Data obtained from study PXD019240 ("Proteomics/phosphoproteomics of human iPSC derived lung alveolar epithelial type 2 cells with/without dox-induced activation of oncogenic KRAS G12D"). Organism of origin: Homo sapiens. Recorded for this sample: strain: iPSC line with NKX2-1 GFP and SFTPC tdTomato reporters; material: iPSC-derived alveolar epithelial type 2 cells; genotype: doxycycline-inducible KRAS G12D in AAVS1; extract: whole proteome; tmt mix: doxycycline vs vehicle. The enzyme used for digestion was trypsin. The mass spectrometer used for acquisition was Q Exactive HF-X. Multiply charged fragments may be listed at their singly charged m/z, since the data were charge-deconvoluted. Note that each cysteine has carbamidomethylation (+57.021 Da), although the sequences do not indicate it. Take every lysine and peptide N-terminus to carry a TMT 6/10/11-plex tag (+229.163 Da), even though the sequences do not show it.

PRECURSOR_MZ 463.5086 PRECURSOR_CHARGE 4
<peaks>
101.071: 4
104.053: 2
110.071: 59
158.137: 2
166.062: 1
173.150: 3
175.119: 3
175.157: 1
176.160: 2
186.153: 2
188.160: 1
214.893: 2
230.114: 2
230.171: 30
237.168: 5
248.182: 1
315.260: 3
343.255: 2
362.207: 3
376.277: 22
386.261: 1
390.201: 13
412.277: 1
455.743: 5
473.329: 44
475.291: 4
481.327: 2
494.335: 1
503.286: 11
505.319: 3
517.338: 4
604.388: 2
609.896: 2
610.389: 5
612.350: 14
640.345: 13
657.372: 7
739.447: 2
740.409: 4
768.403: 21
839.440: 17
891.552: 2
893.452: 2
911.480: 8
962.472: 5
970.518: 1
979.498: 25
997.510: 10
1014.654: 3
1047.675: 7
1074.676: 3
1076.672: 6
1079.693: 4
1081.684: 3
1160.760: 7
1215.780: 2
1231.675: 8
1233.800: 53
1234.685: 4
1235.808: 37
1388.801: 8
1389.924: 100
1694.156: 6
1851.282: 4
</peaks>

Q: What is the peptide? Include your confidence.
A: CLHQAASMIHPK
Probability: 0.99

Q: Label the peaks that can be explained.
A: 376.277 y1 +K, 473.329 y2 +P, 237.168 y2(2+), 610.389 y3 +H, 390.201 b1 +C, 503.286 b2 +L, 640.345 b3 +H, 768.403 b4 +Q, 839.440 b5 +A, 455.743 b6(2+) +A, 997.510 b7 +S, 893.452 b6-17, 979.498 b7-18, 362.207 a1, 475.291 a2, 612.350 a3, 740.409 a4, 230.114 int(AAS), 101.071 Q immonium, 104.053 M immonium, 110.071 H immonium, 230.171 tag ion

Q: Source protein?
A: CCR4-NOT transcription complex subunit 10 (CNOT10, Q9H9A5), residues 665 to 676.

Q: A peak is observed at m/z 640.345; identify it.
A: The ion b3 accounts for m/z 640.345: the first 3 residues (CLH), charge 1+.

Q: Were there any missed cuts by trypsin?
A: Missed cleavages: none.

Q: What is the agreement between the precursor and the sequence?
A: The m/z calculates to 463.5088, so the error is -0.4 ppm.